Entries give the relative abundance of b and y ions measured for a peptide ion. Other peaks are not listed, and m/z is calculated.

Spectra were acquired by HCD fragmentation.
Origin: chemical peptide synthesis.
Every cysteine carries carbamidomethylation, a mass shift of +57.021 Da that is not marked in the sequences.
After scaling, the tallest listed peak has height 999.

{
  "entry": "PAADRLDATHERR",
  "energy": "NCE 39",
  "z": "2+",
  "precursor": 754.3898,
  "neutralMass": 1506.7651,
  "ions": [[169.097, 100, "b2"], [175.119, 999, "y1"], [240.134, 50, "b3"], [331.220, 100, "y2"], [355.161, 70, "b4"], [385.207, 60, "y6++"], [499.262, 100, "y8++"], [511.262, 100, "b5"], [524.762, 20, "b10++"], [577.313, 140, "y9++"], [589.283, 30, "b11++"], [624.346, 30, "b6"], [667.334, 200, "b12++"], [739.373, 440, "b7"], [769.406, 150, "y6"], [810.410, 30, "b8"], [884.433, 20, "y7"], [911.458, 50, "b9"], [997.517, 20, "y8"], [1048.517, 50, "b10"], [1177.560, 110, "b11"], [1333.661, 90, "b12"]]
}

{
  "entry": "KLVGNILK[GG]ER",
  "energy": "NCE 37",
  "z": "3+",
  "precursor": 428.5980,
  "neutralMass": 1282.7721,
  "ions": [[175.119, 270, "y1"], [242.186, 40, "b2"], [304.162, 260, "y2"], [330.195, 20, "y4++"], [341.255, 60, "b3"], [398.276, 50, "b4"], [512.319, 160, "b5"], [546.299, 999, "y3"], [625.403, 130, "b6"], [659.383, 470, "y4"], [772.468, 30, "y5"], [886.510, 20, "y6"], [943.532, 30, "y7"]]
}

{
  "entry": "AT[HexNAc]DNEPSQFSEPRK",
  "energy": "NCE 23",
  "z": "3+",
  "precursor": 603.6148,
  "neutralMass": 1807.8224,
  "ions": [[400.267, 420, "y3"], [529.309, 100, "y4"], [538.280, 440, "y9++"], [602.801, 80, "y10++"], [616.341, 120, "y5"], [659.823, 549, "y11++"], [717.336, 999, "y12++"], [763.410, 140, "y6"], [891.468, 30, "y7"], [978.500, 30, "y8"], [1075.553, 729, "y9"], [1204.596, 30, "y10"]]
}

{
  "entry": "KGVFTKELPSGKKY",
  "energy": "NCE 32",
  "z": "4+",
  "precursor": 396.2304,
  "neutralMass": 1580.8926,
  "ions": [[182.081, 999, "y1"], [186.124, 519, "b2"], [248.150, 80, "y4++"], [285.192, 200, "b3"], [310.176, 519, "y2"], [340.192, 679, "y6++"], [350.538, 40, "y9+++"], [395.727, 440, "b7++"], [396.734, 360, "y7++"], [432.261, 160, "b4"], [438.271, 320, "y3"], [452.269, 280, "b8++"], [461.256, 80, "y8++"], [485.273, 80, "y13+++"], [495.293, 280, "y4"], [525.303, 200, "y9++"], [533.308, 160, "b5"], [575.827, 80, "y10++"], [582.325, 440, "y5"], [649.361, 200, "y11++"], [679.377, 519, "y6"], [792.461, 80, "y7"], [921.504, 40, "y8"]]
}

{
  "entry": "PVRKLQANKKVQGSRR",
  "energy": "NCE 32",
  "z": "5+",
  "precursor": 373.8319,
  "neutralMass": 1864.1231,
  "ions": [[175.119, 210, "y1"], [197.128, 30, "b2"], [238.140, 60, "y4++"], [241.166, 30, "b4++"], [277.503, 20, "y7+++"], [297.708, 60, "b5++"], [302.170, 250, "y5++"], [320.202, 30, "y8+++"], [351.704, 999, "y6++"], [353.230, 90, "b3"], [358.216, 40, "y9+++"], [361.737, 20, "b6++"], [381.895, 30, "y10+++"], [388.584, 110, "b10+++"], [397.256, 50, "b7++"], [415.751, 519, "y7++"], [418.252, 110, "y3"], [424.581, 30, "y11+++"], [454.277, 50, "b8++"], [475.274, 80, "y4"], [479.799, 170, "y8++"], [504.974, 20, "y13+++"], [518.325, 80, "b9++"], [536.820, 90, "y9++"], [572.339, 140, "y10++"], [594.409, 50, "b5"], [603.332, 40, "y5"], [636.368, 40, "y11++"], [702.401, 20, "y6"], [907.547, 30, "b8"]]
}

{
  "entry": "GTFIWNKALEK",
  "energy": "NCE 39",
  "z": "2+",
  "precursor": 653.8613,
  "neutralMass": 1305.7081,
  "ions": [[147.113, 500, "y1"], [159.076, 204, "b2"], [276.155, 318, "y2"], [306.145, 318, "b3"], [389.239, 318, "y3"], [419.229, 91, "b4"], [444.751, 114, "y7++"], [460.277, 772, "y4"], [574.827, 23, "y9++"], [588.372, 431, "y5"], [605.308, 91, "b5"], [702.414, 636, "y6"], [888.494, 999, "y7"], [918.483, 114, "b8"], [1001.578, 227, "y8"], [1148.646, 45, "y9"]]
}

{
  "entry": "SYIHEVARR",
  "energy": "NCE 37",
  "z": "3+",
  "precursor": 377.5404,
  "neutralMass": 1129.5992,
  "ions": [[175.119, 799, "y1"], [251.103, 110, "b2"], [315.688, 220, "y5++"], [331.220, 30, "y2"], [384.217, 999, "y6++"], [402.257, 80, "y3"], [440.759, 340, "y7++"], [501.326, 200, "y4"], [522.291, 40, "y8++"], [630.368, 280, "y5"], [767.427, 40, "y6"]]
}

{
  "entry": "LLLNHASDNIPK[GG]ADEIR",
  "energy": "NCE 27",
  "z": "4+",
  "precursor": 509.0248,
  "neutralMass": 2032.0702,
  "ions": [[175.119, 30, "y1"], [227.175, 120, "b2"], [288.203, 30, "y2"], [417.246, 40, "y3"], [471.754, 999, "y7++"], [489.754, 50, "b9++"], [527.266, 30, "y13+++"], [528.296, 40, "y8++"], [532.273, 120, "y4"], [565.280, 80, "y14+++"], [585.317, 20, "y9++"], [602.975, 180, "y15+++"], [603.310, 370, "y5"], [640.669, 90, "y16+++"], [686.347, 20, "y11++"], [721.865, 10, "y12++"], [790.395, 30, "y13++"], [845.448, 60, "y6"], [847.416, 20, "y14++"], [864.457, 20, "b8"], [942.500, 320, "y7"], [978.500, 180, "b9"], [1091.584, 10, "b10"]]
}